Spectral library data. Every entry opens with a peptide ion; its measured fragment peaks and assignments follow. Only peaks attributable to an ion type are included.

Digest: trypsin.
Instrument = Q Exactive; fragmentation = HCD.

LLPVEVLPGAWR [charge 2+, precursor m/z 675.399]
169.133 = 60 [internal-PV-CO] / 175.119 = 8 [y(1)] / 197.128 = 43 [internal-PV] / 199.180 = 24 [a(2)] / 226.118 = 5 [internal-PGA] /
227.175 = 12 [b(2)] / 326.171 = 37 [internal-PVE] / 425.239 = 35 [internal-PVEV] / 439.254 = 5 [internal-LPVE] / 538.323 = 24 [internal-PVEVL] /
562.316 = 59 [y(10)²⁺] / 586.308 = 100 [y(5)] / 651.409 = 5 [b(6)] / 699.392 = 37 [y(6)] / 798.461 = 34 [y(7)] /
927.503 = 74 [y(8)] / 1026.575 = 14 [y(9)] / 1123.623 = 29 [y(10)]
Estimated probability: 99%

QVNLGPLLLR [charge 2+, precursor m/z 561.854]
84.045 = 14 [imm Q-NH3] / 86.097 = 100 [imm L/I] / 101.071 = 20 [a(1)] / 175.119 = 25 [y(1)] / 183.149 = 12 [internal-PL-CO] /
200.139 = 53 [a(2)] / 210.123 = 15 [b(2)-H2O] / 211.108 = 12 [b(2)-NH3] / 211.143 = 14 [internal-PL] / 228.134 = 21 [b(2)] /
288.203 = 10 [y(2)] / 324.166 = 10 [b(3)-H2O] / 325.150 = 49 [b(3)-NH3] / 342.177 = 10 [b(3)] / 552.846 = 64 [parent-H2O²⁺] /
611.422 = 40 [y(5)] / 668.444 = 85 [y(6)] / 781.526 = 17 [y(7)] / 895.570 = 59 [y(8)]
Estimated probability: 99%